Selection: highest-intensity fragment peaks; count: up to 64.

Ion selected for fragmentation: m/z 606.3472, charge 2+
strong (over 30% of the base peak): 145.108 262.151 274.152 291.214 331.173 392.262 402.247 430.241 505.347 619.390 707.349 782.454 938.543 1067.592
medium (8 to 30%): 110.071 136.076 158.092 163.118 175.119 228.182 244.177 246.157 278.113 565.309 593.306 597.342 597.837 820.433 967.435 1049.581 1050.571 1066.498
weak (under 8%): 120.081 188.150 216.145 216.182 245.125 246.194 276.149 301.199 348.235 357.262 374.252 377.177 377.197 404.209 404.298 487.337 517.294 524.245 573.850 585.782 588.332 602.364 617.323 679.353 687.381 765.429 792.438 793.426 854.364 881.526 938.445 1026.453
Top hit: [+144.1021]-EGVYNLTK[+144.1021] (secure)
Modifications: an iTRAQ 4-plex tag on the N-terminus and an iTRAQ 4-plex tag on K8
Chemical formula: C49[13C]6H90N12[15N]2O16
Calculated mass: 1210.6801 Da
Precursor error: -0.2 ppm
Share of listed intensity explained: 66%
Cleavages seen: 7 of 7
Precursor neutral mass: 1210.680 Da
Marked peaks: imm Y (136.076), tag ion (145.108), a1 (246.157), b1 (274.152), internal YN (278.113), y1 (291.214), b2 (331.173), y2-H2O (374.252), y2 (392.262), a3 (402.247), b3 (430.241), y3-H2O (487.337), y3 (505.347), a4 (565.309), b4 (593.306), parent-H2O 2+ (597.342), parent-NH3 2+ (597.837), y4-NH3 (602.364), y4 (619.390), a5 (679.353), b5 (707.349), y5-NH3 (765.429), y5 (782.454), a6 (792.438), b6 (820.433), y6 (881.526), y7 (938.543)

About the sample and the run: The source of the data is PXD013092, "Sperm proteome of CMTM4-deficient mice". organism=Mus musculus. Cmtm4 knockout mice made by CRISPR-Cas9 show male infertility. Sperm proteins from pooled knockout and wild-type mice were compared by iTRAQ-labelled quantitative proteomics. Recorded for this sample: material: sperm; itraq mix: Cmtm4 knockout and wild type. Proteolysis was carried out with trypsin. The measurements were made on Q Exactive.